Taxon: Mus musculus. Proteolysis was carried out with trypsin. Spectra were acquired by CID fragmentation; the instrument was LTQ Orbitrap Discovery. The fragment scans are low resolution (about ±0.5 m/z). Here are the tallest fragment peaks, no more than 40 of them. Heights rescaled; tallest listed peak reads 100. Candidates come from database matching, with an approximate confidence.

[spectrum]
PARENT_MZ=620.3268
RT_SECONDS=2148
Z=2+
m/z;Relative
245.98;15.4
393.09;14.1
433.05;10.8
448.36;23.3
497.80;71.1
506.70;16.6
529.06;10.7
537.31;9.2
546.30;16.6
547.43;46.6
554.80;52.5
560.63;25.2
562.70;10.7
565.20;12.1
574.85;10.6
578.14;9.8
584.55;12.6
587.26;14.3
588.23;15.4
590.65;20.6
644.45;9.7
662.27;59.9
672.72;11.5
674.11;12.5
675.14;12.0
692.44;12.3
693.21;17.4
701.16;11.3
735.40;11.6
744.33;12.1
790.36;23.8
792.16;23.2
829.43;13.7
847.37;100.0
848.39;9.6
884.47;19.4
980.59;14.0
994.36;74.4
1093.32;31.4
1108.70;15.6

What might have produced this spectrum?
MNFGKDVSTLK [99%]

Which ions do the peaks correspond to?
448.36 y4; 547.43 y5; 662.27 y6; 790.36 y7; 847.37 y8; 994.36 y9; 497.80 y9++; 1108.70 y10; 554.80 y10++; 245.98 b2; 393.09 b3; 578.14 b5; 693.21 b6; 792.16 b7; 1093.32 b10; 829.43 y8-H2O; 433.05 b4-NH3; 848.39 y8 M+1

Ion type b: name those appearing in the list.
b2, b3, b5, b6, b7 and b10.

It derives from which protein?
Ryanodine receptor 2 (Ryr2, E9Q401), residues 1215 to 1225.